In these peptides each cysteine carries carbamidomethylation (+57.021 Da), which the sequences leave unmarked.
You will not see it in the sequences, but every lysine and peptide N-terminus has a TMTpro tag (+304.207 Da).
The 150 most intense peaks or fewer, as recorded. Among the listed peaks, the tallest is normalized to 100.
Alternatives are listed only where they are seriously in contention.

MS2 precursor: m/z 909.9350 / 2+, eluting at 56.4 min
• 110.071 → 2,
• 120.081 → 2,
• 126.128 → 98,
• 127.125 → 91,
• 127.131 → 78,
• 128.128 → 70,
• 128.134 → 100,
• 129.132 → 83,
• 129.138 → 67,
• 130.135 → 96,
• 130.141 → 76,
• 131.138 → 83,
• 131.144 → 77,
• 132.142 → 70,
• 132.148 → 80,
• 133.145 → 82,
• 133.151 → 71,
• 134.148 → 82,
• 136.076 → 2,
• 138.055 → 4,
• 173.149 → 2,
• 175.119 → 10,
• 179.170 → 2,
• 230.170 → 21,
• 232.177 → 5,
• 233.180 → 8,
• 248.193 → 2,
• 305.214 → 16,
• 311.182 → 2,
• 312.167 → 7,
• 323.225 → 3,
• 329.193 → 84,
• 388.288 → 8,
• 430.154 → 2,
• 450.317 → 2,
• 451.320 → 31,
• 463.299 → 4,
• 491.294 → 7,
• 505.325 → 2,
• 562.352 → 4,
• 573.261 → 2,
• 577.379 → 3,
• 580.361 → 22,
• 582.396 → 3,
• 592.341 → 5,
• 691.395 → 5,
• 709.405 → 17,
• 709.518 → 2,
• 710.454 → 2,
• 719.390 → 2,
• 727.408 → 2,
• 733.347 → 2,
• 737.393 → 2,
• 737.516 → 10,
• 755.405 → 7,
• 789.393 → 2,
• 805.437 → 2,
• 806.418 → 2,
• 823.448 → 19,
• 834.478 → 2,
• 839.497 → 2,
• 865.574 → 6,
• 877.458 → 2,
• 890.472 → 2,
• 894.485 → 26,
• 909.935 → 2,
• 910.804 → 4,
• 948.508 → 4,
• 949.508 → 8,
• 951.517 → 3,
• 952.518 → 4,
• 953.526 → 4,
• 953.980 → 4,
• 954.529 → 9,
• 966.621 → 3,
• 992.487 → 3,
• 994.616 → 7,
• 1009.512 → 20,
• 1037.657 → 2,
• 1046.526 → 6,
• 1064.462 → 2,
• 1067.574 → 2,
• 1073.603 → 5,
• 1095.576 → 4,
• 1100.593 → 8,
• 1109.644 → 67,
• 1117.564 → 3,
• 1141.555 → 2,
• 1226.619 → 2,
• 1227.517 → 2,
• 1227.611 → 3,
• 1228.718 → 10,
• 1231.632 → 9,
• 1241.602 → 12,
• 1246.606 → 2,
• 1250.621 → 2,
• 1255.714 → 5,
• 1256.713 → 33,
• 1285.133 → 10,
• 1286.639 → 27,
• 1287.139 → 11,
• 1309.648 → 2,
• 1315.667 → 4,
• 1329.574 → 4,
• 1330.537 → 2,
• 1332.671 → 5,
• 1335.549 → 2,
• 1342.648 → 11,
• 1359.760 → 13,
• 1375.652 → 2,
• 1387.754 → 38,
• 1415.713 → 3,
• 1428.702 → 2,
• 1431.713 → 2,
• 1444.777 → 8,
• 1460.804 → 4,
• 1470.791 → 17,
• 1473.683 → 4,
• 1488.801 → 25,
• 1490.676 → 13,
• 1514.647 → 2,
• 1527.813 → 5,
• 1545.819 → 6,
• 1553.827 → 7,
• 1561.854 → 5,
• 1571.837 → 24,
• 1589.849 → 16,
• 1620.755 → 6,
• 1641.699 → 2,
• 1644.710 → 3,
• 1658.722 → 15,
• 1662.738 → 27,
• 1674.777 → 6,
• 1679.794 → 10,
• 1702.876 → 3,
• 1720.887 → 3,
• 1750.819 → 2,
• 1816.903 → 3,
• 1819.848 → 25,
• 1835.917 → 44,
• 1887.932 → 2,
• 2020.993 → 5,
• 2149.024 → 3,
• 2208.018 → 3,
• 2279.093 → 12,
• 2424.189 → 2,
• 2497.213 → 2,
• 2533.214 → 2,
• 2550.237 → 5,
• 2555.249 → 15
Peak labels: y1 +R (175.119), y3 +PG (329.193), y5 +ED (573.261), y9 (1064.462), y10 +Y (1227.517), b1 +W (491.294), b2 +T (592.341), b3 +Y (755.405), b5 +YQ (1046.526), b6 +A (1117.564), b7 +E (1246.606), b8 +E (1375.652), b9 +D (1490.676), y3-H2O (311.182), y3-NH3 (312.167), b3-H2O (737.393), a1 (463.299), a3 (727.408), precursor^2+ (909.935), immonium Y (136.076), cleaved tag (305.214), reporter (126.128), reporter (127.125), reporter (127.131), reporter (128.128), reporter (128.134), reporter (129.132), reporter (129.138), reporter (130.135), reporter (130.141), reporter (131.138), reporter (131.144), reporter (132.142), reporter (132.148), reporter (133.145), reporter (133.151), reporter (134.148)
Best hit: WTYYQAEEDPGR
Probability correct: 0.90
Molecular formula: C76[13C]7H116N18[15N]2O26
Precursor error: +0.5 ppm
Backbone bonds with an ion: 9 of 11
Protein match: Lanosterol synthase (Lss, P48450)
Location: 36-47
Observed mass: 1817.855 Da
Order not shown by the fragments: Y4-Q5, P10-G11

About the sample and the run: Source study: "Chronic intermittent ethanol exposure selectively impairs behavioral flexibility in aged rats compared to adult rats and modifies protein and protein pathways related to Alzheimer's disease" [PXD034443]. Taxon: Rattus norvegicus. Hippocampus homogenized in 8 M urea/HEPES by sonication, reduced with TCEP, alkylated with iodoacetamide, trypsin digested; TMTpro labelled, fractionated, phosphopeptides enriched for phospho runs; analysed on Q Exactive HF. Recorded for this sample: material: hippocampus; time: young adult (8 weeks old at start); tmt mix: ethanol gavage and water gavage rats; fraction: 21. Protein cleavage by trypsin. The data come from Q Exactive HF.